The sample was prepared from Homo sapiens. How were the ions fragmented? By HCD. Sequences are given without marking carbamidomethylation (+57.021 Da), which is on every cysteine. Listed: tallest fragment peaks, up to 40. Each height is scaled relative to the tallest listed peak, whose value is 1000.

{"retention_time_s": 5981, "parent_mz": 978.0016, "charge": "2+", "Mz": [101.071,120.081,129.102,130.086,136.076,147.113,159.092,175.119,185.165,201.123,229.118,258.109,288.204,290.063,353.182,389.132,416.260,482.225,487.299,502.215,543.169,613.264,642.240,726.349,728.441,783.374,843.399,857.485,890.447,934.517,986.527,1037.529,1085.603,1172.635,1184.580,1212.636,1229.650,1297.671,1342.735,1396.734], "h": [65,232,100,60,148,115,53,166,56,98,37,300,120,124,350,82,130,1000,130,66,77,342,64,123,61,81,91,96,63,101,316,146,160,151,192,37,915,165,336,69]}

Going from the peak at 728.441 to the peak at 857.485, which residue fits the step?
The gap equals 129.044 and corresponds to glutamate (E), which has a residue mass of 129.043.

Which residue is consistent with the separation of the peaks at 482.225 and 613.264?
The gap comes to 131.039. The residue that fits is methionine (M), residue mass 131.040.

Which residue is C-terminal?
The residue is arginine (R).

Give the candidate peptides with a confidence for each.
(pyro)-QIQEMIGSVEEQLAQLR
How sure: 99%

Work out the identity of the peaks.
175.12 y(1)
288.20 y(2)
416.26 y(3)
487.30 y(4)
728.44 y(6)
857.49 y(7)
986.53 y(8)
1085.60 y(9)
1172.64 y(10)
1229.65 y(11)
1342.74 y(12)
353.18 b(3)
482.23 b(4)
613.26 b(5)
726.35 b(6)
783.37 b(7)
201.12 internal VE-CO
229.12 internal VE
258.11 internal QE
101.07 immonium Q

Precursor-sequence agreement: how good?
theoretical_mz=977.9988; error=+2.9 ppm.

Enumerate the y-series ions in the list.
y1, y2, y3, y4, y6, y7, y8, y9, y10, y11 and y12.

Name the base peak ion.
Identity of m/z 482.225: b(4) - the first 4 residues (QIQE), charge 1+.